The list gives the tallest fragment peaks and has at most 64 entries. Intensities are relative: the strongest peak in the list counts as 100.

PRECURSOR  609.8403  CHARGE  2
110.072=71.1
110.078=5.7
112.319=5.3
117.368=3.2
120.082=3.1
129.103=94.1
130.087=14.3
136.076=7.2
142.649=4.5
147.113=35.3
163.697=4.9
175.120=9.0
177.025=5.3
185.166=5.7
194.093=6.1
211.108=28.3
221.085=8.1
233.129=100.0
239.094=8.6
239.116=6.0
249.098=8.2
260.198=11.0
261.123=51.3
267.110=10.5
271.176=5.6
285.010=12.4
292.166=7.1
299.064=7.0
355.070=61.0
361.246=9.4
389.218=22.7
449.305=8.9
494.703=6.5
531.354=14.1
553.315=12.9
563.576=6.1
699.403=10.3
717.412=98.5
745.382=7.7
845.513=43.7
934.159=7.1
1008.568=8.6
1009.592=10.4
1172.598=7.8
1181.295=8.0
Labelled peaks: y1-H2O (129.10), y1-NH3 (130.09), imm Y (136.08), y1 (147.11), b2 (211.11), y2 (260.20), y3 (361.25), int(PYK) (389.22), y5 (531.35), y10^2+ (553.32), y7-H2O (699.40), y7 (717.41), y8 (845.51), y9 (1008.57)
What it could be:
1. [Acetyl]-APYKGEVATLK	99%
Monoisotopic mass: 1217.6656 Da; Intensity explained: 46%; Bond coverage: 8 of 10; Protein match: Dihydropyrimidinase (DPYS, Q14117); Stretches of unproven order: G5-E6, V7-A8

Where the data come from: The sample was sourced from Homo sapiens. Protein digestion was performed with trypsin. For these spectra the fragmentation method was HCD.